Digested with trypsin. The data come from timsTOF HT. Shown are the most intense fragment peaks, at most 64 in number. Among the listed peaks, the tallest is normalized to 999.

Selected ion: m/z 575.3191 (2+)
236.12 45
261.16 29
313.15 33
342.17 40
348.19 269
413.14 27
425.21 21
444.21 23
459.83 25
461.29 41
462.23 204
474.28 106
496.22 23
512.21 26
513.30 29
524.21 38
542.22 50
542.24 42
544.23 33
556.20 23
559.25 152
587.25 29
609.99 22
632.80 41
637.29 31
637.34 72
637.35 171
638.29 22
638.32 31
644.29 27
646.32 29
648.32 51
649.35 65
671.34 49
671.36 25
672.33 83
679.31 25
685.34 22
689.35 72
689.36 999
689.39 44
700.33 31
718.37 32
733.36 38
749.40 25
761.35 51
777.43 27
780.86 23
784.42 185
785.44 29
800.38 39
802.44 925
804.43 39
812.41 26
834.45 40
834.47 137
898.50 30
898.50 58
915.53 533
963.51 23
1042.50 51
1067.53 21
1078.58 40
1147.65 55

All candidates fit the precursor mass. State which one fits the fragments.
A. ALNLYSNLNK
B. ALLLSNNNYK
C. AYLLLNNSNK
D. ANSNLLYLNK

Choice C (AYLLLNNSNK). The number of matched b and y ions is 2 for A, 1 for B, 7 for C and 2 for D.

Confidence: 99%
Labelled peaks:
m/z 261.16: y_2+
m/z 348.19: b_3+
m/z 444.21: y_4-H2O+
m/z 462.23: y_4+
m/z 559.25: y_5-NH3+
m/z 671.34: y_6-H2O+
m/z 672.33: y_6-NH3+
m/z 689.36: y_6+
m/z 802.44: b_7+
m/z 898.50: y_8-NH3+
m/z 915.53: y_8+
m/z 1078.58: y_9+